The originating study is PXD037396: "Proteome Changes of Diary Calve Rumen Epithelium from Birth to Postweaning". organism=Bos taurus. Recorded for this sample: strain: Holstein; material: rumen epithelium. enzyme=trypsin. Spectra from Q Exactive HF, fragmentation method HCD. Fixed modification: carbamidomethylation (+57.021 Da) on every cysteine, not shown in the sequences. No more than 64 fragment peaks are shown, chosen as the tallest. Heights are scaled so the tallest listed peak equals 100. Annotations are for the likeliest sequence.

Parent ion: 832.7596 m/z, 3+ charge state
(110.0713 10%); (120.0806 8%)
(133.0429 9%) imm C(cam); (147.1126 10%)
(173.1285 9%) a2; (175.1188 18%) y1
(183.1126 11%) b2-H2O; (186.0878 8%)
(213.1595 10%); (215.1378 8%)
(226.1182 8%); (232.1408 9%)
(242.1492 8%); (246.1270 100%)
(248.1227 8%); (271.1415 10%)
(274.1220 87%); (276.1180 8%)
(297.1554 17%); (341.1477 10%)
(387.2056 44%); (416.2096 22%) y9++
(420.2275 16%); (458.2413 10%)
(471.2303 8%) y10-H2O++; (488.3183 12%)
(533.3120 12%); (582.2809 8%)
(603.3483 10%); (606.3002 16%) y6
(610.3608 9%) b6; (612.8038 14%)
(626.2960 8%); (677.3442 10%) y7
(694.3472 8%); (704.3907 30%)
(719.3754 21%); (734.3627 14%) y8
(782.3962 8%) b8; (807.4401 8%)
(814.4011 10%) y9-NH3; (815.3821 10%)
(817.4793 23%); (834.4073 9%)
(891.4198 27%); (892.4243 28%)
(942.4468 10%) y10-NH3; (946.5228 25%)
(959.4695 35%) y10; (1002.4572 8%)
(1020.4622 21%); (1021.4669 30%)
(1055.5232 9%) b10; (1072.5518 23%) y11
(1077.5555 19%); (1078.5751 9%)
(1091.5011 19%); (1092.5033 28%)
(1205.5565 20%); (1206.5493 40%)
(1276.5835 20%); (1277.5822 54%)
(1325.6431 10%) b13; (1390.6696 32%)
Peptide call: LSPAQLGDICVGNVLQPGAGATMAR (very likely)
Modifications: only the fixed ones; Molecular formula: C105H178N32O34S2; Error: -2.2 ppm; Explained intensity: 20%; Backbone bonds with an ion: 11 of 24; Protein: Acetyl-CoA acyltransferase 1 (ACAA1, Q3ZC41); Protein positions: 78-102; Taxon: Bos taurus; Precursor neutral mass: 2495.257 Da
Likely interfering peptide: CLLANAEGDGELCIK, charge 2, m/z 831.90; its peaks: y1 at 147.1126, b2 at 274.1220, b3 at 387.2056, y3 at 420.2275, b4 at 458.2413, y4 at 533.3120, y6 at 719.3754, y8 at 891.4198, y9 at 1020.4622, y10 at 1091.5011, y12 at 1276.5835